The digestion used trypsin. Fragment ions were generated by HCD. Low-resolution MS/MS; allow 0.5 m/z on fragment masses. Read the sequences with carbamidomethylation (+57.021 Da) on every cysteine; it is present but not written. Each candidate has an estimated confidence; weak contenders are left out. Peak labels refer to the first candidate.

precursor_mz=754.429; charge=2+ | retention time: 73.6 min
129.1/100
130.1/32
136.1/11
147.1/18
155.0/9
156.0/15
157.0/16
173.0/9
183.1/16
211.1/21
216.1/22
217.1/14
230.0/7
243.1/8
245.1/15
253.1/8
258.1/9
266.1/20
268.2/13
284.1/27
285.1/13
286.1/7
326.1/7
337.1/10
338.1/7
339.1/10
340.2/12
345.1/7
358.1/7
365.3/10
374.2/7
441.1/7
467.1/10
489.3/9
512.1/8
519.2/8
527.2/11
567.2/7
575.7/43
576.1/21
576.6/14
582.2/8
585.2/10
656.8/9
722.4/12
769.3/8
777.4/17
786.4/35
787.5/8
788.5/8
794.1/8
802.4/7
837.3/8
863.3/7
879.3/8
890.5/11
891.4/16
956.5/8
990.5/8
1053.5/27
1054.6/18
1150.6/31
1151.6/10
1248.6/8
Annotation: 147.1 is y1 | 374.2 is y3 | 489.3 is y4 | 786.4 is y7 | 956.5 is y9 | 1053.5 is y10 | 527.2 is y10++ | 1150.6 is y11 | 575.7 is y11++ | 211.1 is b2 | 358.1 is b3 | 722.4 is b7 | 1248.6 is b12 | 129.1 is y1-H2O | 243.1 is y2-NH3 | 769.3 is y7-NH3 | 441.1 is y8-H2O++ | 340.2 is b3-H2O | 802.4 is b8-NH3 | 183.1 is a2 | 787.5 is y7 13C | 1054.6 is y10 13C | 1151.6 is y11 13C
Shortlist:
- LPFPPGLPTVDNIK | near certain
Modified residues: none; Explained intensity: 47%; Cleavages seen: 9 of 13; Observed mass: 1506.843 Da; Stretches of unproven order: L1-P2, G6-L7, P8-V10